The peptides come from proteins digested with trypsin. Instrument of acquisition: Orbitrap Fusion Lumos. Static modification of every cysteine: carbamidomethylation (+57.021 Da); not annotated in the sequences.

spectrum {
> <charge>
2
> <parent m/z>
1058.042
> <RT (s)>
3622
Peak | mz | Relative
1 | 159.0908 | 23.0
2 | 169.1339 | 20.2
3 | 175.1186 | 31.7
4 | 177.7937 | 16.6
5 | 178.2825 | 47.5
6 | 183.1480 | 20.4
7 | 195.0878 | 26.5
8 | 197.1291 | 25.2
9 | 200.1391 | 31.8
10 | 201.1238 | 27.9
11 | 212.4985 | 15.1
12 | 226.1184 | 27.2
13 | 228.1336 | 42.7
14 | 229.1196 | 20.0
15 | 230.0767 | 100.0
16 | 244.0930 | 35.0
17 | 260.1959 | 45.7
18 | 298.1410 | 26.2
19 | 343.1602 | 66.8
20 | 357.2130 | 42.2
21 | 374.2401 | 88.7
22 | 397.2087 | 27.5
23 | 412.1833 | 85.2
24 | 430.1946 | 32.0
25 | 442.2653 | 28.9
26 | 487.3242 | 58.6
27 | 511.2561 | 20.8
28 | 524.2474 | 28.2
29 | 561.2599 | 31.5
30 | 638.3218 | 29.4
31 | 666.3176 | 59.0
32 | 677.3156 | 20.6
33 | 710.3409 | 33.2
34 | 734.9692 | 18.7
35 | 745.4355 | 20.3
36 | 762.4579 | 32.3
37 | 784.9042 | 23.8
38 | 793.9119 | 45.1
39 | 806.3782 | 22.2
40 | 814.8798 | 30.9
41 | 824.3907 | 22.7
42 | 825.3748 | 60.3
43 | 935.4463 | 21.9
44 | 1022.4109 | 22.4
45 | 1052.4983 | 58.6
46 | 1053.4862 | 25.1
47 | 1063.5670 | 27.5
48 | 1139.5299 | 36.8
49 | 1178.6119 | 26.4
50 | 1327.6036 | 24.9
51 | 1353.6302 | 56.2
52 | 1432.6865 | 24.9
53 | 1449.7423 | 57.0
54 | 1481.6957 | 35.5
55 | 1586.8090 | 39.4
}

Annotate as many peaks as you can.
260.1959 (y2 +IK), 374.2401 (y3 +N), 487.3242 (y4 +L), 762.4579 (y6 +QF), 1063.5670 (y9 +SVD), 1178.6119 (y10 +D), 1449.7423 (y13 +GTL), 1586.8090 (y14 +H), 793.9119 (y14++), 230.0767 (b2 +ND), 343.1602 (b3 +L), 430.1946 (b4 +S), 666.3176 (b6 +VH), 824.3907 (b8 +GT), 1052.4983 (b10 +LD), 1139.5299 (b11 +S), 1353.6302 (b13 +VD), 677.3156 (b13++), 1481.6957 (b14 +Q), 814.8798 (b15++ +F), 357.2130 (y3-NH3), 745.4355 (y6-NH3), 784.9042 (y14-H2O++), 412.1833 (b4-H2O), 511.2561 (b5-H2O), 806.3782 (b8-H2O), 561.2599 (b11-H2O++), 638.3218 (a6), 195.0878 (internal-HG), 200.1391 (internal-LN-CO), 201.1238 (internal-LS), 228.1336 (internal-LN), 229.1196 (internal-DL), 244.0930 (internal-DQ)

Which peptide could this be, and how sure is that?
NDLSVHGTLDSVDQFLNIK
ID confidence: 0.99

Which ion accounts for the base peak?
The ion observed at m/z 230.0767 is b2. It represents the first 2 residues (ND), charge 1+.